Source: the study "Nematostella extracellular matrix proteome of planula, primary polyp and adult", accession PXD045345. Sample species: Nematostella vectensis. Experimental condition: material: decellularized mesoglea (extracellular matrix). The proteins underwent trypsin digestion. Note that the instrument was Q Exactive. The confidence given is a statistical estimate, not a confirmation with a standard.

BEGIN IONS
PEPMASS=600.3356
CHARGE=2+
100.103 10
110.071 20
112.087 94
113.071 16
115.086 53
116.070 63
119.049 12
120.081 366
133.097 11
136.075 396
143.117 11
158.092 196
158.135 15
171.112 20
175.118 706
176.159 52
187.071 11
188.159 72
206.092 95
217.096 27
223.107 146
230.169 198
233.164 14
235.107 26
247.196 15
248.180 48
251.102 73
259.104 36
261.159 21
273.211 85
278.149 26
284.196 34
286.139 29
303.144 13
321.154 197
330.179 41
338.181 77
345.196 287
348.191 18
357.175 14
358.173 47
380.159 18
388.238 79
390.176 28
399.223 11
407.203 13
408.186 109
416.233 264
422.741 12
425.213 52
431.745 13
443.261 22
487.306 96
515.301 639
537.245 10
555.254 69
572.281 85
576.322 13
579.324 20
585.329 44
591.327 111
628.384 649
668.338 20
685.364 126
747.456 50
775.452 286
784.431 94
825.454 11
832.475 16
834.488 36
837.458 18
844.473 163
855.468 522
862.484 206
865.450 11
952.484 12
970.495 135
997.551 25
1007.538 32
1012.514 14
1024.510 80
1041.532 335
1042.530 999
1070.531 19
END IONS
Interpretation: [+229.1629]-DAVIFSYR (prob. 99%)
Modifications: a TMT 6/10/11-plex tag on the N-terminus
Elemental formula: C53[13C]4H87N12[15N]O15
Monoisotopic mass: 1198.6549 Da
Matched intensity: 72%
Bond coverage: 7 of 7
Order taken from the database: none
Fragment annotation: [(112.087, "Imm-R-NH3"), (120.081, "Imm-F"), (136.075, "Imm-Y"), (143.117, "int. AV-CO"), (158.092, "y1-NH3"), (171.112, "int. AV"), (175.118, "y1"), (217.096, "int. FS-H2O"), (223.107, "int. SY-CO"), (230.169, "intact tag"), (233.164, "int. IF-CO"), (235.107, "int. FS"), (251.102, "int. SY"), (261.159, "int. IF"), (284.196, "int. AVI"), (321.154, "y2-NH3"), (330.179, "int. IFS-H2O"), (338.181, "y2"), (345.196, "b1"), (348.191, "int. IFS"), (388.238, "a2"), (407.203, "y3-H2O"), (408.186, "y3-NH3"), (416.233, "b2"), (425.213, "y3"), (487.306, "a3"), (515.301, "b3"), (555.254, "y4-NH3"), (572.281, "y4"), (591.327, "parent-H2O 2+"), (628.384, "b4"), (668.338, "y5-NH3"), (685.364, "y5"), (747.456, "a5"), (775.452, "b5"), (784.431, "y6"), (834.488, "a6"), (837.458, "y7-H2O"), (844.473, "b6-H2O"), (855.468, "y7"), (862.484, "b6"), (1007.538, "b7-H2O")]